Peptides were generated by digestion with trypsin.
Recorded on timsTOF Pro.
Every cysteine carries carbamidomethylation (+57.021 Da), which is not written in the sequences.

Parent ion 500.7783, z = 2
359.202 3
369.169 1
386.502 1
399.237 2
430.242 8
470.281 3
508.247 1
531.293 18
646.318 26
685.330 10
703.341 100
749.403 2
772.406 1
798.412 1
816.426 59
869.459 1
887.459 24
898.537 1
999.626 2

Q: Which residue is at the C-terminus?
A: That is arginine (R).

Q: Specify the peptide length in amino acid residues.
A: 10 amino acid residues.

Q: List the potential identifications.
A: LALGDTASPR [99%]

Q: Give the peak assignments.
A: 359.202 [y(3)] | 430.242 [y(4)] | 531.293 [y(5)] | 646.318 [y(6)] | 685.330 [y(7)-H2O] | 703.341 [y(7)] | 798.412 [y(8)-H2O] | 816.426 [y(8)] | 869.459 [y(9)-H2O] | 887.459 [y(9)]

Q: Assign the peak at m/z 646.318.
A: The identity of the m/z 646.318 peak is y(6): the last 6 residues (DTASPR), charge 1+.

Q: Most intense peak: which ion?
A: The annotation at m/z 703.341 is y(7), which stands for the last 7 residues (GDTASPR), charge 1+.

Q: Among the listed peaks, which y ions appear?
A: y3, y4, y5, y6, y7, y8 and y9.

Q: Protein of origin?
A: Uncharacterized protein (AM587_10012492, W2MKJ7), residues 150 to 159.